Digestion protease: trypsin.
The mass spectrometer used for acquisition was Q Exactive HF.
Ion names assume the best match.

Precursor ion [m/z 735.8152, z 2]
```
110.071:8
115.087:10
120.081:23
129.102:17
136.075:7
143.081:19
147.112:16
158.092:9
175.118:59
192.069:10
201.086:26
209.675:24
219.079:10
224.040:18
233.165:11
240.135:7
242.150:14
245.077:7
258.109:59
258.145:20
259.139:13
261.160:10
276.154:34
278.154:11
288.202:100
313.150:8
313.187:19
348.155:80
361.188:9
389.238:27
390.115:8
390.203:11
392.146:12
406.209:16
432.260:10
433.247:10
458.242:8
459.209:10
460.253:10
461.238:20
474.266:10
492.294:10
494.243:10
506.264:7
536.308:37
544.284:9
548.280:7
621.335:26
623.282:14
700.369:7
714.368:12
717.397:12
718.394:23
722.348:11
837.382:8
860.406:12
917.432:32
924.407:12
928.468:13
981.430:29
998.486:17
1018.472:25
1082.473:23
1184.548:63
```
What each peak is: 115.087 a2, 143.081 b2, 158.092 y1-NH3, 175.118 y1, 258.109 b3, 259.139 y2-NH3, 494.243 y4, 623.282 y5, 722.348 y6, 837.382 y7, 860.406 y8-CH4SO, 917.432 y9-CH4SO, 924.407 y8, 981.430 y9, 1018.472 y10-CH4SO, 1082.473 y10
What it could be:
- AADMTGSDVEAM[+15.9949]TR [firm, 99%]
Mass error: +2.2 ppm | Intensity explained: 28% | Bond coverage: 10 of 13 | Neutral mass: 1469.616 Da | Order taken from the database: A11-T13